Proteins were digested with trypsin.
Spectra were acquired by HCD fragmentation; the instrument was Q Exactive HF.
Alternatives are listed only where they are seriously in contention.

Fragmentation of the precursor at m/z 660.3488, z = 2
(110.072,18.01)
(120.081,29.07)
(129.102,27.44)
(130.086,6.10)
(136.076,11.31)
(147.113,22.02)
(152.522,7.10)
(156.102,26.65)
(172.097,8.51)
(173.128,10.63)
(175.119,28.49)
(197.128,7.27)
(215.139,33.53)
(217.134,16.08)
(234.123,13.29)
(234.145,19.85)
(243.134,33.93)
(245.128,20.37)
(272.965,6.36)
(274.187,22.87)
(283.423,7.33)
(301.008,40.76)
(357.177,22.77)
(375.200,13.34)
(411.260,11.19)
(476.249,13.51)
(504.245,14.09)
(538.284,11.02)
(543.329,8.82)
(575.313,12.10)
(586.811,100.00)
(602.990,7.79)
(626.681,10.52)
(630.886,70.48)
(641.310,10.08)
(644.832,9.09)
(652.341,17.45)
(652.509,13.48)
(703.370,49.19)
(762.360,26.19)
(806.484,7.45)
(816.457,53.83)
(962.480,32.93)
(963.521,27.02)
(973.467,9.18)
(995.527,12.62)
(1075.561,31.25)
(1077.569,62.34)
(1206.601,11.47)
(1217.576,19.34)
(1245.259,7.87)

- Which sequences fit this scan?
  IENFIQK(+72.02)AER
Posterior probability: 90%

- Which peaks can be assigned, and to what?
  120.08 imm F, 175.12 y1, 215.14 a2, 243.13 b2, 357.18 b3, 375.20 y3, 476.25 a4, 504.25 b4, 575.31 y4, 703.37 y5, 816.46 y6, 963.52 y7, 1077.57 y8, 1206.60 y9

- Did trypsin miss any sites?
  No, none.

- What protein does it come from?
  Phosphatidylinositol transfer protein alpha isoform isoform X1 (LOC113217378, A0A6J1TN39, Frankliniella occidentalis), residues 210 to 219 (shared; other genes: 1).